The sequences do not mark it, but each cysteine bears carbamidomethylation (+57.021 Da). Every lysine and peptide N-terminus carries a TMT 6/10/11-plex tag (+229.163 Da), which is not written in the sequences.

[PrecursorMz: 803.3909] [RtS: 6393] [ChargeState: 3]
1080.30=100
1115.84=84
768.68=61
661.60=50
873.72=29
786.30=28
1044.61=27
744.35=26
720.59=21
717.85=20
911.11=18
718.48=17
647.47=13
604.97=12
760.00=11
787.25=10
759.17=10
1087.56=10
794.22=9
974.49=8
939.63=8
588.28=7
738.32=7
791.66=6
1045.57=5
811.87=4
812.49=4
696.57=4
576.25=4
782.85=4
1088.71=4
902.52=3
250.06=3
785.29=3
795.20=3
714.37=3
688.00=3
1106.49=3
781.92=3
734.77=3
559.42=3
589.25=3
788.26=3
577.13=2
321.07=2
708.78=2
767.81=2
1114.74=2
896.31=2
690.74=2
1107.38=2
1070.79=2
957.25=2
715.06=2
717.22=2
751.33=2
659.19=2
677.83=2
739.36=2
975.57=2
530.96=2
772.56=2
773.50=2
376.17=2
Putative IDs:
* YHGEQFCGLLTSPTGPLAAC | 99%
Matched intensity: 66%
Bond coverage: 11 of 19
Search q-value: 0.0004
Organism: Mus musculus
Observed mass: 2407.151 Da
Fragment assignments: 1080.30 -> b18^2+, 1115.84 -> b19^2+, 768.68 -> b11^2+, 661.60 -> b9^2+, 786.30 -> y8, 1044.61 -> b17^2+, 717.85 -> b10^2+, 911.11 -> b14^2+, 604.97 -> b8^2+, 787.25 -> y8 M+1, 1087.56 -> y11, 939.63 -> b15^2+, 588.28 -> y6, 811.87 -> b12^2+, 576.25 -> b7^2+, 1088.71 -> y11 M+1, 250.06 -> y2, 559.42 -> a3, 589.25 -> y6 M+1, 321.07 -> y3

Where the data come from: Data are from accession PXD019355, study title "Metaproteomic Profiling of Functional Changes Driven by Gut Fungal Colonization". The biological source of the sample is Mus musculus. Digestion of the proteins employed trypsin. Recorded with CID fragmentation (instrument: Orbitrap Fusion Lumos). Fragment masses are of low resolution, good to about 0.5 m/z.